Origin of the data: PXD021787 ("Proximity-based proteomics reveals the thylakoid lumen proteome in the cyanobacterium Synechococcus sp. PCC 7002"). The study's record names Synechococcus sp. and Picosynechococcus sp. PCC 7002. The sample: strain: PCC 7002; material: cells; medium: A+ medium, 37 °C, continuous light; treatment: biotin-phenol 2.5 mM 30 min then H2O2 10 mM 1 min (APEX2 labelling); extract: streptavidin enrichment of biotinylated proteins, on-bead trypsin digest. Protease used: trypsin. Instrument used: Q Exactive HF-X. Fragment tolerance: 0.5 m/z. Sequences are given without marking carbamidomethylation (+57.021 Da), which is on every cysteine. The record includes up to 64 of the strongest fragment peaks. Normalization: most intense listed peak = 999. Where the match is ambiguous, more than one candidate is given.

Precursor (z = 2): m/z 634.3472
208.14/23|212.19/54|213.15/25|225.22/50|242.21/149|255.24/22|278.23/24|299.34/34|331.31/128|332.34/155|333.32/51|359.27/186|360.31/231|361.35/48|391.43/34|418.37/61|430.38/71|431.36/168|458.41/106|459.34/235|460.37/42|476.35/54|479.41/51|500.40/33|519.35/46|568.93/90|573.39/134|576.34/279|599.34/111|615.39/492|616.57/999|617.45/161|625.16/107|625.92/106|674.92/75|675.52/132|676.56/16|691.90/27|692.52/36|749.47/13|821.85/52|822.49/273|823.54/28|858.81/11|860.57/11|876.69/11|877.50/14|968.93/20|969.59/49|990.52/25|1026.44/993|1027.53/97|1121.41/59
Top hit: LQGFFVGQLMK
Match confidence: almost certain
Mods: none
Elemental formula: C60H94N14O14S
Monoisotopic mass: 1266.6795 Da
Share of listed intensity explained: 39%
Bonds covered: 9 of 10
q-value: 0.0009
Order not shown by the fragments: L1-Q2
Interpreted peaks: b2-NH3 (225.22); b2 (242.21); y2 (278.23); b3 (299.34); y3 (391.43); a4 (418.37); y4 (519.35); y5 (576.34); precursor-H2O(2+) (625.16); y6 (675.52); y6 isotope (676.56); b6 (692.52); b7 (749.47); y7 (822.49); y7 isotope (823.54); b8 (877.50); y8 (969.59); b9 (990.52); y9 (1026.44); y9 isotope (1027.53); b10 (1121.41)